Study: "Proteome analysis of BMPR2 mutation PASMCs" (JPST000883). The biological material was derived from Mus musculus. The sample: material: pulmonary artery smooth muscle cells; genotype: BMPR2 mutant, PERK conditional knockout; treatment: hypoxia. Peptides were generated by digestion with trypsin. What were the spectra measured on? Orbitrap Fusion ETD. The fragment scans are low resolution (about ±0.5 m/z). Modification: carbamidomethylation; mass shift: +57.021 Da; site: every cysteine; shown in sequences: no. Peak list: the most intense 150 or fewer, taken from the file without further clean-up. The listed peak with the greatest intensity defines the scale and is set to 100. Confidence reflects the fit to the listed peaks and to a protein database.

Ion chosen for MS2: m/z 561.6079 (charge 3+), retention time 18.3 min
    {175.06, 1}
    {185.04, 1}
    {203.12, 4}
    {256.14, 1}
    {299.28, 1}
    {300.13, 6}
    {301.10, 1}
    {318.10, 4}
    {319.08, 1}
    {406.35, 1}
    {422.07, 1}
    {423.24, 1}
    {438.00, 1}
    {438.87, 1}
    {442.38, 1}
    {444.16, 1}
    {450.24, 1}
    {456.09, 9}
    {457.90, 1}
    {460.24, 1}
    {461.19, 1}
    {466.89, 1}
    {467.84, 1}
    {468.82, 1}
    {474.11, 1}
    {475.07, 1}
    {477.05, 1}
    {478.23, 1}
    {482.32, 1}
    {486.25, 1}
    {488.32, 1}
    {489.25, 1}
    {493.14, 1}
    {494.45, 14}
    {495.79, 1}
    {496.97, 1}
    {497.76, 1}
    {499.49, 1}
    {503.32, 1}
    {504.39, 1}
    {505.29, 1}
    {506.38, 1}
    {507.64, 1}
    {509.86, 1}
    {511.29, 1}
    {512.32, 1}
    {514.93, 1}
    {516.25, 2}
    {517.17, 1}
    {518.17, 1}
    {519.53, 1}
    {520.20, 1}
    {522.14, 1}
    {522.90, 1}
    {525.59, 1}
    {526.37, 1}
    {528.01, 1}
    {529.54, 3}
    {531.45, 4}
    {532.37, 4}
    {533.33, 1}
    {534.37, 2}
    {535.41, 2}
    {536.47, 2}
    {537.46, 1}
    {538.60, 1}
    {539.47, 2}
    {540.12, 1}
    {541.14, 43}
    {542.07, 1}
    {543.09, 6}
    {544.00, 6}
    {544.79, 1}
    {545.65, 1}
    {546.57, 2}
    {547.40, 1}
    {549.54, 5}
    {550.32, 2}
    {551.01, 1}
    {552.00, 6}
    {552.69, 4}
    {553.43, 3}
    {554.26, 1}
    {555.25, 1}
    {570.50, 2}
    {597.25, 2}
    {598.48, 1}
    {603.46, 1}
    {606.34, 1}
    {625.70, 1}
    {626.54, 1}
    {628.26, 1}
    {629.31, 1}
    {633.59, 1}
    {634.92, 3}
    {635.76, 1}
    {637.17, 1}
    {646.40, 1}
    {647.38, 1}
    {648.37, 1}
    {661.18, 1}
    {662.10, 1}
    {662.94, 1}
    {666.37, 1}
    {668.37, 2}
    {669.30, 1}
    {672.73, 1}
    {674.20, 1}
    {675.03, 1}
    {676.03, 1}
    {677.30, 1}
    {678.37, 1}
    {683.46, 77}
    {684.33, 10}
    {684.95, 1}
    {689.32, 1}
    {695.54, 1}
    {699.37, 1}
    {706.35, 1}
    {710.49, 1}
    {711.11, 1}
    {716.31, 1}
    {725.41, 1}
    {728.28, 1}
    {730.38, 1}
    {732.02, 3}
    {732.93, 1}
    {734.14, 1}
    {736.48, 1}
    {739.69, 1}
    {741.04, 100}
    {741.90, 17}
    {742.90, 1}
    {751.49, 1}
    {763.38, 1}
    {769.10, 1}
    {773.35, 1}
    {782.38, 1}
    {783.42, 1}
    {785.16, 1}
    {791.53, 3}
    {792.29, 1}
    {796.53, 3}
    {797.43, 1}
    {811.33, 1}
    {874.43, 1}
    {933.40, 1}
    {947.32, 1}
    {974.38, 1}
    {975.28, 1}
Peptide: TTDPETQVTLHNNGR (confident)
Chemical formula: C68H111N23O27
Cleavages seen: 4 of 14
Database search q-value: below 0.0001
Source protein: Platelet-derived growth factor receptor alpha (Pdgfra, P26618)
Protein positions: 152-166
Taxon: Mus musculus
Peaks accounted for: 741.04 y13++, 683.46 y12++, 494.45 y13+++, 456.09 y8++ or y12+++, 300.13 b3-H2O, 318.10 b3, 203.12 b2, 791.53 y14++, 732.02 y13-H2O++, 634.92 y11++